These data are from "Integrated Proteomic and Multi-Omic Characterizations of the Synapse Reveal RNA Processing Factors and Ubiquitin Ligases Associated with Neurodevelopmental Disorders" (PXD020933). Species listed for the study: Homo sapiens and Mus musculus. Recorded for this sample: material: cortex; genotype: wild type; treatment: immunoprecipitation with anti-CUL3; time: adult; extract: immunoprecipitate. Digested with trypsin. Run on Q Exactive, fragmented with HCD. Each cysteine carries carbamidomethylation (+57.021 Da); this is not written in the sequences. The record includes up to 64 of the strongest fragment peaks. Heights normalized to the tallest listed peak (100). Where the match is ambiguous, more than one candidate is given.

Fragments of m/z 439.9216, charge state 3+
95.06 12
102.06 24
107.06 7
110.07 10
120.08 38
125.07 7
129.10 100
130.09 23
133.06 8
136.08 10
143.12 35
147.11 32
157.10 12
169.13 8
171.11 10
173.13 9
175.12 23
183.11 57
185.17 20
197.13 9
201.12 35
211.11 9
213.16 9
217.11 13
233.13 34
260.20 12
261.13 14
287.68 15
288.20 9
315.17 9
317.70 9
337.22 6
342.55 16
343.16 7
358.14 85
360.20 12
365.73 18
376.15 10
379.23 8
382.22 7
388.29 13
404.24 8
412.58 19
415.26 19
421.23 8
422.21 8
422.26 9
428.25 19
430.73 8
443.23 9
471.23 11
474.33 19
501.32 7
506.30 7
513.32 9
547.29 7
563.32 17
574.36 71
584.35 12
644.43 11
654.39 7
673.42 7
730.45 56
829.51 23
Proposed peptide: EVM[Oxidation]IVGVGEKIK
Certainty: 0.99
Molecular formula: C58H104N14O18S; Precursor mass error: +4.2 ppm; Bonds covered: 8 of 11; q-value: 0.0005; Source protein: ATP synthase F(1) complex subunit gamma, mitochondrial (Atp5f1c, Q91VR2); Residues: 127-138; Protein's organism: Mus musculus; Measured neutral mass: 1316.743 Da; Order not shown by the fragments: E1-M3, G8-E9
Matched peaks: 102.06: a1+, 129.10: y1-H2O+, 130.09: y1-NH3+, 147.11: y1+, 201.12: a2+, 211.11: b2-H2O+, 260.20: y2+, 287.68: y5++, 315.17: internal-GEK, 337.22: y6++, 343.16: internal-GVGE, 358.14: b3-H2O+, 360.20: internal-VM[Oxidation]I, 365.73: y7++, 376.15: b3+, 388.29: y3+, 415.26: y8++, 428.25: internal-GEKI, 471.23: b4-H2O+, 574.36: y5+, 673.42: y6+, 730.45: y7+, 829.51: y8+